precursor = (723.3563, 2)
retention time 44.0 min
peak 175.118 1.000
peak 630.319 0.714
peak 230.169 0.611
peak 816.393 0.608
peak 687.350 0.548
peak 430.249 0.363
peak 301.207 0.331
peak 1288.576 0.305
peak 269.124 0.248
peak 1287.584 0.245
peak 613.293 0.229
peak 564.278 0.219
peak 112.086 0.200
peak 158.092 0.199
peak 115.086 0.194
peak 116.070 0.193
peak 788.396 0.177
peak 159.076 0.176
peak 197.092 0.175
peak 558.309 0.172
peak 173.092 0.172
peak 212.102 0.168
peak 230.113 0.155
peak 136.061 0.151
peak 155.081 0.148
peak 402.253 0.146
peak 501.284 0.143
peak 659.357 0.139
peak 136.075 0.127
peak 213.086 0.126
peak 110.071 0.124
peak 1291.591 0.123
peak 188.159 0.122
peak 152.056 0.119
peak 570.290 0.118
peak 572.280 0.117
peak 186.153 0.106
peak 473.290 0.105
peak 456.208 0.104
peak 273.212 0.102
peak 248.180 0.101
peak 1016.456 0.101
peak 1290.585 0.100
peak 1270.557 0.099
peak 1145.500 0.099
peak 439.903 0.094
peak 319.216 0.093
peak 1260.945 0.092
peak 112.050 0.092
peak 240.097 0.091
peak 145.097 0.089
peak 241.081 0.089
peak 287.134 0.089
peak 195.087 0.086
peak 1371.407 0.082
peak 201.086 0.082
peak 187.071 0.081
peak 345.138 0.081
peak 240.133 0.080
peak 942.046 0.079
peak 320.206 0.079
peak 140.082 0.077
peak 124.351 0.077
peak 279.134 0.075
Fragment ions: 175.118 [y1], 630.319 [y6], 1016.456 [y10], 1145.500 [y11], 301.207 [b1], 430.249 [b2], 501.284 [b3], 558.309 [b4], 687.350 [b5], 816.393 [b6], 158.092 [y1-NH3], 287.134 [y2-NH3], 613.293 [y6-NH3], 273.212 [a1], 402.253 [a2], 473.290 [a3], 659.357 [a5], 788.396 [a6], 145.097 [int. TA-CO], 155.081 [int. PG], 159.076 [int. GT], 173.092 [int. TA], 187.071 [int. GE], 201.086 [int. EA], 212.102 [int. GTA-H2O], 230.113 [int. GTA], 456.208 [int. PGTAE], 112.086 [imm. R-NH3], 230.169 [cleaved tag]
Leading candidate: [+229.1629]-AEAGEQ[+0.9840]PGTAER
Confidence: 99%
Runners-up: none in contention
Mods: a TMT 6/10/11-plex tag on the N-terminus and deamidation on Q6; Elemental formula: C56[13C]4H97N16[15N]O24; Cleavages seen: 7 of 11

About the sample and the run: The sample derives from Homo sapiens. enzyme=trypsin. These spectra were measured on Q Exactive.